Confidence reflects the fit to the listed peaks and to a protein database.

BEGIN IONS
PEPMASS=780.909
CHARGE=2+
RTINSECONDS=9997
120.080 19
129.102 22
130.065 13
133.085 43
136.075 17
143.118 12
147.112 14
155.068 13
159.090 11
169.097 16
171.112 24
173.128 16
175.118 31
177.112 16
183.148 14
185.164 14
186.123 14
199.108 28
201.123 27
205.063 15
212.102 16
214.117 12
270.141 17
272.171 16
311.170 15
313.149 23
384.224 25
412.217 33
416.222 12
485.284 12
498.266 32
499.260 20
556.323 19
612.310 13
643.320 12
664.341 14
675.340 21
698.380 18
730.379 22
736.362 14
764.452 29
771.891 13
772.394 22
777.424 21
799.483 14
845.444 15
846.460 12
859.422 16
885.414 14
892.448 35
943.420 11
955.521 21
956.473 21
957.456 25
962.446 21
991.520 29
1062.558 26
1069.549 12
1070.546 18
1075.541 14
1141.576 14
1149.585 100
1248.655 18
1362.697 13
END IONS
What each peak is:
ion	m/z
y1 +R	175.12
y4 +GPS	416.22
y6 +TF	664.34
y7 +L	777.42
y8 +D	892.45
y9 +V	991.52
y10 +A	1062.56
y11 +S	1149.59
y12 +V	1248.66
y13 +N	1362.70
y14++ +P	730.38
b2 +TP	199.11
b3 +N	313.15
b4 +V	412.22
a2	171.11
a4	384.22
p-H2O++	771.89
p-NH3++	772.39
internal PNV	311.17
imm. F	120.08
Suggested sequence: TPNVSAVDLTFGPSR
Assignment confidence: fairly high
Modified residues: none
Matched intensity: 41%
Bond coverage: 11 of 14
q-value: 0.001
Peptide ends: one end was not made by the enzyme
Order taken from the database: T10-F11, G12-S14

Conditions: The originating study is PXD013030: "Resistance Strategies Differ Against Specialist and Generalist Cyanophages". Recorded for this sample: organism: Synechococcus; treatment: cyanophage infection. The sample was digested using trypsin. For these measurements the instrument was Q Exactive and fragmentation was done by HCD.